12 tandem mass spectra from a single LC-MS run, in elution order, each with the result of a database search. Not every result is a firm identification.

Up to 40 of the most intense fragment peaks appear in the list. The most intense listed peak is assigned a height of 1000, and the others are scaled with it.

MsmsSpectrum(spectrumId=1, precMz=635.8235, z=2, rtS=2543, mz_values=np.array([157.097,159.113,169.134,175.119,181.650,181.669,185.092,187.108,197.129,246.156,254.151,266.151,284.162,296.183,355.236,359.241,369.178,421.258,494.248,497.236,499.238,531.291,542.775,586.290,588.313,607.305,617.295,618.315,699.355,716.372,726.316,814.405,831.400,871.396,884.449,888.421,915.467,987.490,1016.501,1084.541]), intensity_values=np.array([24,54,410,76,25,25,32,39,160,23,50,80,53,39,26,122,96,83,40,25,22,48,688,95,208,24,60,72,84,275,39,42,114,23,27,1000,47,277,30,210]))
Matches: {"VSPVGDQGGDIAR": "very strong"}
Theoretical neutral mass: 1269.6313 Da; Error: +0.9 ppm; From protein: Putative acyltransferase Rv0859 (fadA, O53871); Location: 59-71; Residues whose order the peaks leave open: G9-D10
Peak assignments:
| m/z | ion |
|---|---|
| 175.119 | y1 |
| 246.156 | y2 |
| 359.241 | y3 |
| 531.291 | y5 |
| 588.313 | y6 |
| 716.372 | y7 |
| 831.400 | y8 |
| 888.421 | y9 |
| 987.490 | y10 |
| 494.248 | y10 2+ |
| 1084.541 | y11 |
| 542.775 | y11 2+ |
| 586.290 | y12 2+ |
| 187.108 | b2 |
| 284.162 | b3 |
| 871.396 | y9-NH3 |
| 266.151 | b3-H2O |
| 159.113 | a2 |
| 157.097 | internal VG |
| 169.134 | internal PV-CO |
| 185.092 | internal SP |
| 197.129 | internal PV |
| 254.151 | internal PVG |
| 369.178 | internal PVGD |
| 497.236 | internal PVGDQ |

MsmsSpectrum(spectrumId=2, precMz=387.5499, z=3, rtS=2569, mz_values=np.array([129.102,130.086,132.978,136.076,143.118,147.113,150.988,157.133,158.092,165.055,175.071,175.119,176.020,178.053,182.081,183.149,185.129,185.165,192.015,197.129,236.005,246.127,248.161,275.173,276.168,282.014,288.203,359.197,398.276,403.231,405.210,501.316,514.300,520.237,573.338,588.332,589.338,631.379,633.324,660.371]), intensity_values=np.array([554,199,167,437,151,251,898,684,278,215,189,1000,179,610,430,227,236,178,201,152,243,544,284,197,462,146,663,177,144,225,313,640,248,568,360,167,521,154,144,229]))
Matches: {"KVAVELDETR via the M+1 peak": "very strong"}
Theoretical neutral mass: 1158.6245 Da; From protein: Putative inactive phenolphthiocerol synthesis polyketide synthase type I Pks15 (pks15, P96284); Location: 26-35; Residues whose order the peaks leave open: K1-V4
Peak assignments:
| m/z | ion |
|---|---|
| 175.119 | y1 |
| 276.168 | y2 |
| 405.210 | y3 |
| 520.237 | y4 |
| 633.324 | y5 |
| 398.276 | b4 |
| 158.092 | y1-NH3 |

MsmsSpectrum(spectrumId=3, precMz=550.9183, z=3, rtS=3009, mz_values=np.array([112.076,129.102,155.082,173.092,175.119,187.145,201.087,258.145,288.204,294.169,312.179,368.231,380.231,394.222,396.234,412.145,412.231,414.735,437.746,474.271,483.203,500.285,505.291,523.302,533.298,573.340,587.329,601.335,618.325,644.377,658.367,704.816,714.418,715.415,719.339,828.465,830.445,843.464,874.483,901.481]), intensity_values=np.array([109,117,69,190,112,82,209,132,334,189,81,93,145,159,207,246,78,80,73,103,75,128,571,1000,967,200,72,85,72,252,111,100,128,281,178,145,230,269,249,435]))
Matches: {"IESENPDAVANVQAR, carrying a calcium ion in place of two protons (+37.947 Da) at an undetermined site": "weak"}
Peak assignments:
| m/z | ion |
|---|---|
| 175.119 | y1 |
| 587.329 | y5 |
| 294.169 | y5 2+ |
| 658.367 | y6 |
| 828.465 | y8 |
| 414.735 | y8 2+ |
| 704.816 | y13 2+ |

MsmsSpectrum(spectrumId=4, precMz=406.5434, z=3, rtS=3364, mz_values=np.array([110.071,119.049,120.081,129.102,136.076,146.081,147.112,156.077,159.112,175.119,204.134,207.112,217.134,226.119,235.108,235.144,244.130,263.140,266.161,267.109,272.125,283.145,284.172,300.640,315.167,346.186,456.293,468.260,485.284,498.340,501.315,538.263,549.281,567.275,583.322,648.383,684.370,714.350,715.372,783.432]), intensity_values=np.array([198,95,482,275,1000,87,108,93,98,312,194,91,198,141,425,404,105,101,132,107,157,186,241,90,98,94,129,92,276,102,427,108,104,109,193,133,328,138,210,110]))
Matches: {"N[Deamidated]GVYVTGLEHK": "strong"}
Theoretical neutral mass: 1216.6088 Da; Error: -0.4 ppm; From protein: Broad-specificity linear acyl-CoA dehydrogenase FadE5 (fadE15, O53158); Location: 248-258; Residues whose order the peaks leave open: N1-V3, G7-L8
Peak assignments:
| m/z | ion |
|---|---|
| 147.112 | y1 |
| 284.172 | y2 |
| 207.112 | y3 2+ |
| 583.322 | y5 |
| 684.370 | y6 |
| 783.432 | y7 |
| 272.125 | b3 |
| 129.102 | y1-H2O |
| 266.161 | y2-H2O |
| 244.130 | a3 |
| 110.071 | imm. H |
| 136.076 | imm. Y |

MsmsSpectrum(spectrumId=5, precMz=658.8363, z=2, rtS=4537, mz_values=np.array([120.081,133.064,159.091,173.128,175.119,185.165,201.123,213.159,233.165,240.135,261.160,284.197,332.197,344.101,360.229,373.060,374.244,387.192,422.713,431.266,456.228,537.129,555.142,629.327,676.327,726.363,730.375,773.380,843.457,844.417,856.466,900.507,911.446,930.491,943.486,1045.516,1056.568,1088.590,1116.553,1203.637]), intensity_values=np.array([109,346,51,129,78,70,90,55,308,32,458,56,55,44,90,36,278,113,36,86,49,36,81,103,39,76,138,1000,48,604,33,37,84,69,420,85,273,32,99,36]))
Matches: {"SLADSITPDELR": "very strong"}
Theoretical neutral mass: 1315.6620 Da; Error: -3.0 ppm; From protein: Quinolinate synthase (nadA, P9WJK1); Location: 115-126; Residues whose order the peaks leave open: S1-L2, P8-L11
Peak assignments:
| m/z | ion |
|---|---|
| 175.119 | y1 |
| 629.327 | y5 |
| 730.375 | y6 |
| 843.457 | y7 |
| 930.491 | y8 |
| 1045.516 | y9 |
| 1116.553 | y10 |
| 201.123 | b2 |
| 387.192 | b4 |
| 173.128 | a2 |

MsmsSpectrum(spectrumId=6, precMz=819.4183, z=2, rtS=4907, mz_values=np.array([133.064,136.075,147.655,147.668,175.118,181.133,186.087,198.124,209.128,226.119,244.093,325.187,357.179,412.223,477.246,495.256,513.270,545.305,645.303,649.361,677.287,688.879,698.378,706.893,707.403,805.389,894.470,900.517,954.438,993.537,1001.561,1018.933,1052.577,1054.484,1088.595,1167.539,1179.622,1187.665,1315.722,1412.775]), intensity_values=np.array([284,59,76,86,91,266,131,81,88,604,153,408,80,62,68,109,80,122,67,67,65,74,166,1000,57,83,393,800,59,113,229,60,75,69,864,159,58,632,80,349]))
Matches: {"AGASTAWVPSPTAATLH": "weak"}
Peak assignments:
| m/z | ion |
|---|---|
| 894.470 | y9 |
| 993.537 | y10 |
| 1179.622 | y11 |
| 645.303 | b7 |

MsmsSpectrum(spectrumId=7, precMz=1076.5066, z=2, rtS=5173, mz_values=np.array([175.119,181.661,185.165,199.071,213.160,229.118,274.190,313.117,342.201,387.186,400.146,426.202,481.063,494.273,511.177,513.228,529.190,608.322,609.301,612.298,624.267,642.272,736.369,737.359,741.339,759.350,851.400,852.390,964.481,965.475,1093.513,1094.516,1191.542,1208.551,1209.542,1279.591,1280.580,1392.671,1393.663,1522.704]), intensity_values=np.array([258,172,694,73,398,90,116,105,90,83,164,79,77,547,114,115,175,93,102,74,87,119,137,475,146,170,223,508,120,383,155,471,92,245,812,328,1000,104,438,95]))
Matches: {"IVESGGSELADELDQN[Deamidated]GYVR": "very strong"}
Theoretical neutral mass: 2150.9968 Da; Error: +0.9 ppm; From protein: Probable conserved ATP-binding protein ABC transporter (Rv1463, O53154); Location: 230-249; Residues whose order the peaks leave open: I1-V2, S4-S7, G17-Y18
Peak assignments:
| m/z | ion |
|---|---|
| 175.119 | y1 |
| 274.190 | y2 |
| 494.273 | y4 |
| 609.301 | y5 |
| 737.359 | y6 |
| 852.390 | y7 |
| 965.475 | y8 |
| 1094.516 | y9 |
| 1209.542 | y10 |
| 1280.580 | y11 |
| 1393.663 | y12 |
| 1522.704 | y13 |
| 213.160 | b2 |
| 342.201 | b3 |
| 759.350 | b8 |
| 1191.542 | y10-H2O |
| 612.298 | b7-H2O |
| 741.339 | b8-H2O |
| 185.165 | a2 |
| 229.118 | internal VE |
| 387.186 | internal GSEL |

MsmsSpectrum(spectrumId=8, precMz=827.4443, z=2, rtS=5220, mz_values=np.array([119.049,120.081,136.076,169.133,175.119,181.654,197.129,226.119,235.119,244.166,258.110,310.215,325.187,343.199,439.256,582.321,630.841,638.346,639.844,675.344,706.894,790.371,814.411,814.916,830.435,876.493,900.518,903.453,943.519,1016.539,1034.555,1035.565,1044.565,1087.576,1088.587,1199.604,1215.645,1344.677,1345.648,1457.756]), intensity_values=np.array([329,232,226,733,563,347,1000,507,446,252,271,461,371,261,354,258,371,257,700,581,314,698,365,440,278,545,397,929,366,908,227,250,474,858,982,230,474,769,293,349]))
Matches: {"PVIEQALLDNGVETR": "very strong"}
Theoretical neutral mass: 1652.8733 Da; Error: +0.4 ppm; From protein: NADH dehydrogenase-like protein Rv1812c (Rv1812c, P9WJJ1); Location: 206-220; Residues whose order the peaks leave open: P1-V2, N10-T14
Peak assignments:
| m/z | ion |
|---|---|
| 175.119 | y1 |
| 675.344 | y6 |
| 790.371 | y7 |
| 903.453 | y8 |
| 1016.539 | y9 |
| 1087.576 | y10 |
| 1215.645 | y11 |
| 1344.677 | y12 |
| 1457.756 | y13 |
| 197.129 | b2 |
| 310.215 | b3 |
| 439.256 | b4 |
| 638.346 | b6 |
| 169.133 | a2 |
| 258.110 | internal EQ |
| 1088.587 | y10 isotope |

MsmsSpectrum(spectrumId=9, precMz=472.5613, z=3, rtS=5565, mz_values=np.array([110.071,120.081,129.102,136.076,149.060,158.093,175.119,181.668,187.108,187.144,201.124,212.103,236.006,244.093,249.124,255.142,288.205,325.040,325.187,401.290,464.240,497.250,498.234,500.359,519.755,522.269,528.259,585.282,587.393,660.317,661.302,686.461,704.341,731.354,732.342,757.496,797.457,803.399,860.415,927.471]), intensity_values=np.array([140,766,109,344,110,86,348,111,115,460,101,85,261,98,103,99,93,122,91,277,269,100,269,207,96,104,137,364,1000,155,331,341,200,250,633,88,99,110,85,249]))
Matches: {"DQGAIAGAFGYW[Trp->Kynurenin]R": "strong"}
Theoretical neutral mass: 1414.6630 Da; Error: -0.6 ppm; From protein: Probable succinate dehydrogenase [iron-sulfur subunit] (Succinic dehydrogenase) (Rv0248c, O53670); Location: 180-192; Residues whose order the peaks leave open: D1-Q2, G3-A6, Y11-W12
Peak assignments:
| m/z | ion |
|---|---|
| 175.119 | y1 |
| 528.259 | y3 |
| 585.282 | y4 |
| 732.342 | y5 |
| 803.399 | y6 |
| 860.415 | y7 |
| 244.093 | b2 |
| 158.093 | y1-NH3 |
| 120.081 | imm. F |
| 136.076 | imm. Y |

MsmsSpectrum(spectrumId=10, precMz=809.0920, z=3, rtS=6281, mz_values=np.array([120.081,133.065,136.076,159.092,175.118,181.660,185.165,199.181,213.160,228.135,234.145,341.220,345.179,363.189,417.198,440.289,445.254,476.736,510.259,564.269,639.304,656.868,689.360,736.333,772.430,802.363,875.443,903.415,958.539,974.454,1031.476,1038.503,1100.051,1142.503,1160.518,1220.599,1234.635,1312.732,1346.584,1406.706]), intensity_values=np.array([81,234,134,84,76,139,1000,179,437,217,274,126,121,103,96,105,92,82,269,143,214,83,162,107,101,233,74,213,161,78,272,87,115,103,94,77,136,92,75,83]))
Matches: {"LLDESPLLHTAPVYWGGIASER via the M+1 peak": "strong"}
Theoretical neutral mass: 2423.2485 Da; From protein: Uncharacterized protein Rv2567 (Rv2567, P9WL97); Location: 374-395; Residues whose order the peaks leave open: L1-H9, T10-A11, P12-V13, G16-E21
Peak assignments:
| m/z | ion |
|---|---|
| 175.118 | y1 |
| 689.360 | y7 |
| 345.179 | y7 2+ |
| 875.443 | y8 |
| 1038.503 | y9 |
| 1234.635 | y11 |
| 1406.706 | y13 |
| 199.181 | a2 |
| 136.076 | imm. Y |
| 159.092 | imm. W |

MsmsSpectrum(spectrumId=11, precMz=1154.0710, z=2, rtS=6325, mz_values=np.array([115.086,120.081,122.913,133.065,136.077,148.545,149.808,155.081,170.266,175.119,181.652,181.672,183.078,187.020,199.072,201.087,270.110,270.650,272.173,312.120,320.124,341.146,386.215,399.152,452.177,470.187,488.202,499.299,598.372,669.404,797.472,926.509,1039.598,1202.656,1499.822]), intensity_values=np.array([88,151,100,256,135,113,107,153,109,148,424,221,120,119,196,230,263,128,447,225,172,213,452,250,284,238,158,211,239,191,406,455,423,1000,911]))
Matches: {"EAESAFGDPTVYLEQAVINPR via the M+1 peak": "very strong"}
Theoretical neutral mass: 2305.1226 Da; From protein: Pyruvate carboxylase (pca, I6YEU0); Location: 187-207; Residues whose order the peaks leave open: E1-A2, E3-A5, F6-D8, P9-V11
Peak assignments:
| m/z | ion |
|---|---|
| 175.119 | y1 |
| 272.173 | y2 |
| 386.215 | y3 |
| 499.299 | y4 |
| 598.372 | y5 |
| 669.404 | y6 |
| 797.472 | y7 |
| 926.509 | y8 |
| 1039.598 | y9 |
| 1202.656 | y10 |
| 1499.822 | y13 |
| 201.087 | b2 |
| 488.202 | b5 |
| 183.078 | b2-H2O |
| 312.120 | b3-H2O |
| 399.152 | b4-H2O |
| 470.187 | b5-H2O |
| 270.110 | internal GDP |
| 320.124 | internal FGD |
| 120.081 | imm. F |
| 136.077 | imm. Y |

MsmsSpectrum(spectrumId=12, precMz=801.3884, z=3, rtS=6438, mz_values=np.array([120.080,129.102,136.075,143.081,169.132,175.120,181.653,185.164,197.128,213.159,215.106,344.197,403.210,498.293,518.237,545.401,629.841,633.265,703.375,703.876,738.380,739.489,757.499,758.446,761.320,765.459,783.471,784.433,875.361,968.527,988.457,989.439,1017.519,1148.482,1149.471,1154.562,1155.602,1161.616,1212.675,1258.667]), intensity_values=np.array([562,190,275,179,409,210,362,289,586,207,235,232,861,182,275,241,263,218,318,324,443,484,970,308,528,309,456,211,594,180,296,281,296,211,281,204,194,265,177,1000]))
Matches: {"LVEGVLAEIDDVC[Carbamidomethyl]LNGADDPMR via the M+1 peak": "strong"}
Theoretical neutral mass: 2400.1301 Da; From protein: IscS-like cysteine desulfurase (iscS, P9WQ71); Location: 274-295; Residues whose order the peaks leave open: L1-V2, E3-V5, L6-V12, G16-A17, P20-M21
Peak assignments:
| m/z | ion |
|---|---|
| 175.120 | y1 |
| 403.210 | y3 |
| 518.237 | y4 |
| 633.265 | y5 |
| 761.320 | y7 |
| 875.361 | y8 |
| 988.457 | y9 |
| 1148.482 | y10 |
| 213.159 | b2 |
| 498.293 | b5 |
| 185.164 | a2 |

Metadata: The sample is from Mycobacterium tuberculosis H37Rv. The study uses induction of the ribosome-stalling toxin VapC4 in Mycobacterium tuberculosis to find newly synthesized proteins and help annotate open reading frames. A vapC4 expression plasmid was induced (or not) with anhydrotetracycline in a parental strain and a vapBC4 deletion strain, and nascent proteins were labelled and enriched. Protease: trypsin. MS instrument: Orbitrap Eclipse.